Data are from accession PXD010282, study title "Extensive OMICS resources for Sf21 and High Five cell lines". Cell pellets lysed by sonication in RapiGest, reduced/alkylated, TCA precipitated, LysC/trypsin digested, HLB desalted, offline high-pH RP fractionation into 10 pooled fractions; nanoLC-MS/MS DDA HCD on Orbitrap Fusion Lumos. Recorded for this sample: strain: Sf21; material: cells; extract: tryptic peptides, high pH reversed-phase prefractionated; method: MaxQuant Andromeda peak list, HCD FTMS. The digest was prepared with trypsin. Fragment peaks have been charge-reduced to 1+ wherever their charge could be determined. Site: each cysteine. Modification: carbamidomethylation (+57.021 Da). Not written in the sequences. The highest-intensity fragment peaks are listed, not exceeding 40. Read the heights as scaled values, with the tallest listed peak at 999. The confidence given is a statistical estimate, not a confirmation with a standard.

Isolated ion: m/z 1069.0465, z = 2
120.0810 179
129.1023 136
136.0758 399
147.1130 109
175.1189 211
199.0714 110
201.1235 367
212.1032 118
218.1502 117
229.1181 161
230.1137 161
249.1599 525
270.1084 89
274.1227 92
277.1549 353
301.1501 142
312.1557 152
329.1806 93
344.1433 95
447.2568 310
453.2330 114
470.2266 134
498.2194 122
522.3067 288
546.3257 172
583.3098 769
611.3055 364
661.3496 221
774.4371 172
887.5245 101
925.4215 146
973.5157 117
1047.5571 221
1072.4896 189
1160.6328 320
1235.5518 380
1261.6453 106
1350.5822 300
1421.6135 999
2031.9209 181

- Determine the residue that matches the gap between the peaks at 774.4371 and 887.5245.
  Delta = 113.0874; match: leucine or isoleucine (L/I) (residue mass 113.0841).

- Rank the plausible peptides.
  {"YIATGAEDGVLCILDVTQAK": "99%"}

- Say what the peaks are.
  {"129.1023": "y1-H2O+", "136.0758": "immonium Y", "147.1130": "y1+", "201.1235": "y2-NH3+", "212.1032": "ATG-H2O internal", "218.1502": "y2+", "230.1137": "ATG internal", "249.1599": "a2+", "277.1549": "b2+", "301.1501": "TQA internal", "329.1806": "y3-NH3+", "447.2568": "y4+", "546.3257": "y5+", "661.3496": "y6+", "774.4371": "y7+", "887.5245": "y8+", "1047.5571": "y9+", "1160.6328": "y10+"}